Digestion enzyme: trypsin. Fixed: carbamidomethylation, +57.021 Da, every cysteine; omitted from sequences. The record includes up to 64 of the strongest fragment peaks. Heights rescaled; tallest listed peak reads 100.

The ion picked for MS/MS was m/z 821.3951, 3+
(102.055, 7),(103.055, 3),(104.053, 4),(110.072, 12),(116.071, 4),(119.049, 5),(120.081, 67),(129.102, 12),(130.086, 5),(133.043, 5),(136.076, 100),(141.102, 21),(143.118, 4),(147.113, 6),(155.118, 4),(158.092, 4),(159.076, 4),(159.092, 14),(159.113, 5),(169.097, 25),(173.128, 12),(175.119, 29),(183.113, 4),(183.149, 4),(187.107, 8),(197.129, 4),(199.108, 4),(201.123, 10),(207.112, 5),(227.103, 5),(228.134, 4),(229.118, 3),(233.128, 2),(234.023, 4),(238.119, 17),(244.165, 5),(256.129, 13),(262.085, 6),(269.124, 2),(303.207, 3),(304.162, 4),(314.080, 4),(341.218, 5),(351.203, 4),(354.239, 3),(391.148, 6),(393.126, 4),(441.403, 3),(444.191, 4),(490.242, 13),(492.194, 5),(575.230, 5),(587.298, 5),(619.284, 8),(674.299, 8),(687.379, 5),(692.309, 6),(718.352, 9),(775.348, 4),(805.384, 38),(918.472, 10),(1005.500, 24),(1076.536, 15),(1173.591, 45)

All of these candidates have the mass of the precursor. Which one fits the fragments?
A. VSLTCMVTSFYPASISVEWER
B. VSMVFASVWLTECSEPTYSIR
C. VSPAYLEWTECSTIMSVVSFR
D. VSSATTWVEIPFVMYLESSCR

(A)

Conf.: firm
Explained peaks: 102.055: Imm-E; 104.053: Imm-M; 120.081: Imm-F; 133.043: Imm-C(cam); 136.076: Imm-Y; 158.092: y1-NH3; 159.076: int. AS; 159.092: Imm-W; 159.113: a2; 169.097: b2-H2O; 173.128: int. SL-CO; 175.119: y1; 183.113: int. SL-H2O; 187.107: b2; 201.123: int. SL; 229.118: int. VE; 238.119: int. PAS-H2O; 256.129: int. PAS; 262.085: int. TC; 304.162: y2; 391.148: int. CMV; 393.126: int. TCM; 490.242: y3; 492.194: int. TCMV; 587.298: y10^2+; 619.284: y4; 674.299: b6-H2O; 692.309: b6; 718.352: y5; 805.384: y6; 918.472: y7; 1005.500: y8; 1076.536: y9; 1173.591: y10